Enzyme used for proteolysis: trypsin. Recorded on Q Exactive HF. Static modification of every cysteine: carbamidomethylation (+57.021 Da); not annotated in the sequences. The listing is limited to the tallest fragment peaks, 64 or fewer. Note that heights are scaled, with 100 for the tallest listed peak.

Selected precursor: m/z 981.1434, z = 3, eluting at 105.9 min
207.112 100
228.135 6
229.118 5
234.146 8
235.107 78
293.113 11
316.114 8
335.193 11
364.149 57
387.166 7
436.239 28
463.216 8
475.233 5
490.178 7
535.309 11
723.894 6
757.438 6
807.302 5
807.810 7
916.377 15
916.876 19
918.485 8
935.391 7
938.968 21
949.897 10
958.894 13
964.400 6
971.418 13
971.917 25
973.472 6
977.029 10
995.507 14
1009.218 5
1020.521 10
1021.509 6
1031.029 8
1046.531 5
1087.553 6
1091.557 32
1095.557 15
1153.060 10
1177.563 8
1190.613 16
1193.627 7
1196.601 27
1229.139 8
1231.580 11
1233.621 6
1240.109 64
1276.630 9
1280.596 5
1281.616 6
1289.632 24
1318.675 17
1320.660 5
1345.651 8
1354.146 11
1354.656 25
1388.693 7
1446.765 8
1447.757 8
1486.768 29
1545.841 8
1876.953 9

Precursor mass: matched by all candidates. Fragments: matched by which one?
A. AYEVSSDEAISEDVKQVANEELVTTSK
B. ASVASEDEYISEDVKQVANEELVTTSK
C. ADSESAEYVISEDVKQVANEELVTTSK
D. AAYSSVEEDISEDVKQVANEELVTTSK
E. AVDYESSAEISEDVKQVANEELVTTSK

A. b and y ions matched to peaks: 25 for A, 15 for B, 16 for C, 15 for D and 16 for E.

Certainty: 99%
Fragment matches: 207.112: a2; 235.107: b2; 1240.109: y23++; 364.149: b3; 1091.557: y10; 436.239: y4; 1196.601: y22++; 1354.656: b25++; 1289.632: y24++; 938.968: y17++; 1318.675: y12; 1190.613: y11; 1095.557: y20++; 995.507: y18++; 293.113: int(YE); 535.309: y5; 1231.580: y23-NH3++; 1354.146: y25++; 335.193: y3; 1153.060: y21++; 1020.521: y9; 1876.953: y17; 463.216: b4; 1031.029: y19++; 1447.757: y13 isotope; 1446.765: y13; 1545.841: y14; 234.146: y2; 1345.651: b25-H2O++; 316.114: int(DEA); 228.135: int(QV); 723.894: y13++; 229.118: int(EV)